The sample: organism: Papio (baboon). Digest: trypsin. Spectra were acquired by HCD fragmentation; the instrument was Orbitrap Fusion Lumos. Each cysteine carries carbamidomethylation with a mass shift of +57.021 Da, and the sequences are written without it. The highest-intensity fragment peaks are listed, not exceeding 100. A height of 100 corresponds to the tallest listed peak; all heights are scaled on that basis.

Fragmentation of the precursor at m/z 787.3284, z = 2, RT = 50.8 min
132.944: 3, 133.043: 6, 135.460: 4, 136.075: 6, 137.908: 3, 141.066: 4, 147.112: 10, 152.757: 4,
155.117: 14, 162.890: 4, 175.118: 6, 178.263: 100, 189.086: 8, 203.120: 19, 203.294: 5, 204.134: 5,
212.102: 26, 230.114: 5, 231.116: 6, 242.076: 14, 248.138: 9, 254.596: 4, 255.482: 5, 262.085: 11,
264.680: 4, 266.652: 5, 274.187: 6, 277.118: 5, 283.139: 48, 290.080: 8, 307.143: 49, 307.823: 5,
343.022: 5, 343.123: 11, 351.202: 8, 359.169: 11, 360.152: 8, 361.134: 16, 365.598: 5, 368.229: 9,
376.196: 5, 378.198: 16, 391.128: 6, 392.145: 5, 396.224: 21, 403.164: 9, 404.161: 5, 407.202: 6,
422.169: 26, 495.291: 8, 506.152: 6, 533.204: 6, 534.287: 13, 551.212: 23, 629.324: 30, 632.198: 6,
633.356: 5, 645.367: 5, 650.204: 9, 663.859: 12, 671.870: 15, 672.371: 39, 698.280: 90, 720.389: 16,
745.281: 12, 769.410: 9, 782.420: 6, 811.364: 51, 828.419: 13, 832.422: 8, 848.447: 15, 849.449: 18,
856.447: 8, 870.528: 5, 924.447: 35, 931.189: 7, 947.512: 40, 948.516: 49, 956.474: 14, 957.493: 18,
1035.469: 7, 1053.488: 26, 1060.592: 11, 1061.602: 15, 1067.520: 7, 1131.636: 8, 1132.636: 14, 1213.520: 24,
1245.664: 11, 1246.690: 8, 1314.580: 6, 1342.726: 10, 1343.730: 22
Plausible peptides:
1) GSDTCELIFEDCK (prob. 99%)
PTMs: only the fixed ones
Chemical formula: C64H100N16O26S2
Calculated mass: 1572.6436 Da
Precursor mass error: -0.9 ppm
Matched intensity: 34%
Bond coverage: 9 of 12
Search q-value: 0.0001
Measured neutral mass: 1572.642 Da
Explained peaks:
147.112  y(1)
307.143  y(2)
422.169  y(3)
551.212  y(4)
698.280  y(5)
811.364  y(6)
924.447  y(7)
1053.488  y(8)
1213.520  y(9)
361.134  b(4)
650.204  b(6)
404.161  y(3)-18
533.204  y(4)-18
1035.469  y(8)-18
242.076  b(3)-18
343.123  b(4)-18
632.198  b(6)-18
745.281  b(7)-18
391.128  int(TCE)
392.145  int(FED)
403.164  int(CEL)
506.152  int(DTCE)
133.043  imm(C(cam))
Another precursor seems to contribute: VMPNAIVQSVGVSSGK, 2+, precursor 786.92. Ions: y(2) 204.134, b(2) 231.116, y(4) 378.198, y(6) 534.287, y(7) 633.356, y(8) 720.389, y(9) 848.447, y(10) 947.512, y(11) 1060.592, y(12) 1131.636, y(14) 1342.726